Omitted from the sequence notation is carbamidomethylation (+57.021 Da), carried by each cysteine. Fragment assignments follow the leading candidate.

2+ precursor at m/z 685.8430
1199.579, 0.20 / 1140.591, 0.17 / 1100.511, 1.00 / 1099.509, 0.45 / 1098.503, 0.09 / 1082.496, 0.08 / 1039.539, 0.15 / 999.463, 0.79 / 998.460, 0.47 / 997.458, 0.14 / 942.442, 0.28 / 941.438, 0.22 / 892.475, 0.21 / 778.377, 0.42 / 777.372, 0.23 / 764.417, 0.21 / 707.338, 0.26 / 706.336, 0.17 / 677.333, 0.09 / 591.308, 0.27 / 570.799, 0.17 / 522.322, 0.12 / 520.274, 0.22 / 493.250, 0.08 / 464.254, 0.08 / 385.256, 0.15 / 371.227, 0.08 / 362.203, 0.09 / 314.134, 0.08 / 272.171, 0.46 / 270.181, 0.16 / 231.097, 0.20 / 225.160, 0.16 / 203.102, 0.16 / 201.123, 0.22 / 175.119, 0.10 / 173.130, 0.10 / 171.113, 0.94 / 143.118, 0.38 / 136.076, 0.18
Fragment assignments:
- 175.119: y_1 +R
- 272.171: y_2 +P
- 385.256: y_3 +L
- 764.417: y_6 +NQH
- 892.475: y_7 +Q
- 1039.539: y_8 +F
- 520.274: y_8^2+
- 1140.591: y_9 +T
- 570.799: y_9^2+
- 231.097: b_2 +TE
- 1099.509: b_9
- 314.134: b_3-H2O
- 1082.496: b_9-NH3
- 203.102: a_2
- 677.333: precursor-NH3^2+
- 493.250: int NQHL
Top candidate: TETFQNQHLPR
Reliability: confident, 99%
Share of listed intensity explained: 30%
Bonds covered: 7 of 10
Protein's organism: Segatella baroniae
Neutral mass: 1369.671 Da
Residues whose order the peaks leave open: T1-E2, N6-H8
Probable co-eluting peptide: VAVTGYADAGTGSAK [z=2] - b_2 171.113, b_3 270.181, y_4 362.203, b_4 371.227, y_7 591.308, y_8 706.336, y_9 777.372, y_11 997.458, y_12 1098.503

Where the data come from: The sample was prepared from Segatella baroniae B14. Recorded for this sample: strain: B14; material: cells; medium: M2-B. Digestion was done with trypsin. Setup: Q Exactive HF, HCD.